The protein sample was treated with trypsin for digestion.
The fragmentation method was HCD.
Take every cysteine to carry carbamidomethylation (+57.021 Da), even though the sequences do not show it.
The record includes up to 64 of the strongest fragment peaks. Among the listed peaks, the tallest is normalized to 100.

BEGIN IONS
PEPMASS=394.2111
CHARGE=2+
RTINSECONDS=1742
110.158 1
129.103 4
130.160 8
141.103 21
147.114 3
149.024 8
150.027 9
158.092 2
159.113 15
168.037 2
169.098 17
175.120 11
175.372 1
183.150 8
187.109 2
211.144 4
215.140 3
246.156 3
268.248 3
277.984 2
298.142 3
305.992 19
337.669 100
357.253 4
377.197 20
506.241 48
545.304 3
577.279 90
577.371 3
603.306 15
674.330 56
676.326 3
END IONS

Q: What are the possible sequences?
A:
  IPAEMAR (0.99)

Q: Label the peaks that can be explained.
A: 175.120 y1; 246.156 y2; 377.197 y3; 506.241 y4; 577.279 y5; 674.330 y6; 337.669 y6 2+; 211.144 b2; 158.092 y1-NH3; 183.150 a2; 141.103 int. PA-CO; 169.098 int. PA; 298.142 int. PAE

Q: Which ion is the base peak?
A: m/z 337.669, ion y6 2+, the last 6 residues (PAEMAR), charge 2+.